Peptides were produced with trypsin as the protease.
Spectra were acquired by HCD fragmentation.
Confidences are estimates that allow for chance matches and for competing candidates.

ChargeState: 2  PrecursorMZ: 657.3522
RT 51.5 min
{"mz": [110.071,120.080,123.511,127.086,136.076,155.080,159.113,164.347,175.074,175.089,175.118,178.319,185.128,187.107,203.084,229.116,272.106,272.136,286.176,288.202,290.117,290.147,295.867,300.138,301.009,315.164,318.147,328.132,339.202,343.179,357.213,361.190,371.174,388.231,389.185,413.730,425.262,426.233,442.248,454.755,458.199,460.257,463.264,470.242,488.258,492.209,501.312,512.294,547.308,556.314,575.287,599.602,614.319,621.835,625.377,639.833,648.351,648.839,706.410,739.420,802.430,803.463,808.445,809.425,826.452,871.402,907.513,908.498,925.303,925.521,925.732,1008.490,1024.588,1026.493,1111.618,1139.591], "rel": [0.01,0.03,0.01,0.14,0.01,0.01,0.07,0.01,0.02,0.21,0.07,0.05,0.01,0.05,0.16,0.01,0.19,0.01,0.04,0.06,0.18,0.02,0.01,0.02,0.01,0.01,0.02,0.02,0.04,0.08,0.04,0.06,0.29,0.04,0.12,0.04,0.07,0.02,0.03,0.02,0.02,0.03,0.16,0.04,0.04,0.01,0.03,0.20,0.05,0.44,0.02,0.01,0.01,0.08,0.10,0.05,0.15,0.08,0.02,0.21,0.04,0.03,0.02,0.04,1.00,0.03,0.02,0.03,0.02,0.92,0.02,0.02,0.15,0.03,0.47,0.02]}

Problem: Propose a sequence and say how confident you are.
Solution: AMSVVSNLSHLR - firm

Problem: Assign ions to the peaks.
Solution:
- 110.071: imm. H
- 159.113: int(SV-CO)
- 175.089: a2
- 175.118: y1
- 187.107: int(SV)
- 203.084: b2
- 272.106: b3-H2O
- 286.176: int(SVV)
- 288.202: y2
- 290.117: b3
- 300.138: int(MSV-H2O)
- 315.164: int(SNL)
- 318.147: int(MSV)
- 361.190: a4
- 371.174: b4-H2O
- 389.185: b4
- 413.730: y7(2+)
- 425.262: y3
- 454.755: y8-NH3(2+)
- 460.257: a5
- 463.264: y8(2+)
- 470.242: b5-H2O
- 488.258: b5
- 512.294: y4
- 547.308: y10-H2O(2+)
- 556.314: y10(2+)
- 575.287: b6
- 621.835: y11(2+)
- 625.377: y5
- 648.351: prec-H2O(2+)
- 648.839: prec-NH3(2+)
- 739.420: y6
- 808.445: y7-H2O
- 809.425: y7-NH3
- 826.452: y7
- 907.513: y8-H2O
- 908.498: y8-NH3
- 925.521: y8
- 1008.490: b10-H2O
- 1024.588: y9
- 1026.493: b10
- 1111.618: y10
- 1139.591: b11

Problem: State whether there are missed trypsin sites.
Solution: Count: 0.

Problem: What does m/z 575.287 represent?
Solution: The peak at m/z 575.287 is b6: the first 6 residues (AMSVVS), charge 1+.